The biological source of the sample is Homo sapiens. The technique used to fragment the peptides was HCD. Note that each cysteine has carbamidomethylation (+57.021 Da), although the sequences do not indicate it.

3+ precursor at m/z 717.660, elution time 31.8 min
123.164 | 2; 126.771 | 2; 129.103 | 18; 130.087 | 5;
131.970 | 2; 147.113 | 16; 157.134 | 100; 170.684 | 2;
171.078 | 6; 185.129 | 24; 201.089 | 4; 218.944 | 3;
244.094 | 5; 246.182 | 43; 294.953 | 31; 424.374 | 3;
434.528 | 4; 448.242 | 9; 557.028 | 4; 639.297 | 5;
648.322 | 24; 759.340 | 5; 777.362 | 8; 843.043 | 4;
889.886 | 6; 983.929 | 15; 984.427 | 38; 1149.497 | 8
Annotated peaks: 147.113 y1 +K | 246.182 y2 +V | 448.242 y4 +SD | 648.322 y6 +AE | 777.362 y7 +E | 1149.497 y10 +EEN | 639.297 y11²⁺ +K | 889.886 y15²⁺ | 983.929 y17²⁺ +ST | 185.129 b2 +AI | 129.103 y1-H2O | 130.087 y1-NH3 | 157.134 a2 | 201.089 EA internal | 244.094 NE internal
Best hit: AISTNEEEKEENEAESDVK
Assignment confidence: 0.99
Not ruled out: none
Modified residues: none; Explained intensity: 73%; Source protein: DNA primase small subunit (PRIM1, P49642); Position in protein: 359-377; Organism: Homo sapiens; Neutral mass: 2149.958 Da; Order not fixed by the main ion series: A1-I2, S3-T4, N5-E8, E10-N12, A14-E15, S16-D17